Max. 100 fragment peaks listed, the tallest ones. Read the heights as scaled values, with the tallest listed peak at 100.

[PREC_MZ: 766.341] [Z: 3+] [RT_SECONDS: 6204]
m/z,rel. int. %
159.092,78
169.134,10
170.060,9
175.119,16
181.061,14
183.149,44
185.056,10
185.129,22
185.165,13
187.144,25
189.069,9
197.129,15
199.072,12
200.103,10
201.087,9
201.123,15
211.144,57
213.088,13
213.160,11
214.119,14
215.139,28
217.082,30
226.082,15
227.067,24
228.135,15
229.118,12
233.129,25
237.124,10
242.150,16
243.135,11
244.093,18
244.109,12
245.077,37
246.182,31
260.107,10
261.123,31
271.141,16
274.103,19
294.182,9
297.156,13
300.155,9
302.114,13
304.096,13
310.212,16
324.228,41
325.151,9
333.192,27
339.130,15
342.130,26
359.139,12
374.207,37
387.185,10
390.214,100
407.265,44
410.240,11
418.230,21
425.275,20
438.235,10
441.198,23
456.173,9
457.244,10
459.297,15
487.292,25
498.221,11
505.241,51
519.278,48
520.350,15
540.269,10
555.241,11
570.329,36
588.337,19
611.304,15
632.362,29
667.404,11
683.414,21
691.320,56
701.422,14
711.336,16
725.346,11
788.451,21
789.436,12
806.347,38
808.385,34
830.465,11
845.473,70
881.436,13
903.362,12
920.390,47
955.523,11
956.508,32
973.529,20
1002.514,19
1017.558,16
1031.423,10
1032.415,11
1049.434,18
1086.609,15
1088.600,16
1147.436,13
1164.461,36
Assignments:
159.092  immonium W
233.129  a2
261.123  b2
304.096  DGM internal
324.228  PII internal
333.192  y2
374.207  b3
390.214  y3
425.275  PIIT internal
459.297  a4
487.292  b4
505.241  y4
570.329  b5-18
588.337  b5
667.404  PIITIE internal
683.414  b6-18
691.320  y5
701.422  b6
806.347  y6
830.465  b7
903.362  y7-17
920.390  y7
1002.514  b9
1031.423  y8-18
1032.415  y8-17
1049.434  y8
1147.436  y9-17
1164.461  y9
Suggested sequence: YPIITIEDGMDENDWDGWK
P(correct): 99%
Not ruled out: none in contention
Elemental formula: C103H145N23O35S | Intensity explained: 39% | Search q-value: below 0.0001

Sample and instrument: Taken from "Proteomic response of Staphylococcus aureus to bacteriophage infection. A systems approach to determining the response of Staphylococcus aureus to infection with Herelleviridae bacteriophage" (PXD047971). Species: Staphylococcus aureus. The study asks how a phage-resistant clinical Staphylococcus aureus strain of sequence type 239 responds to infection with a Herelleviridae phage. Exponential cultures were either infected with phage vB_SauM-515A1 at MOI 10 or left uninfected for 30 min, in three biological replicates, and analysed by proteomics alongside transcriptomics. Conditions of this sample: strain: SA191REV (sequence type 239); material: cells; medium: LB. Proteolysis was carried out with trypsin. MS instrument: Q Exactive HF.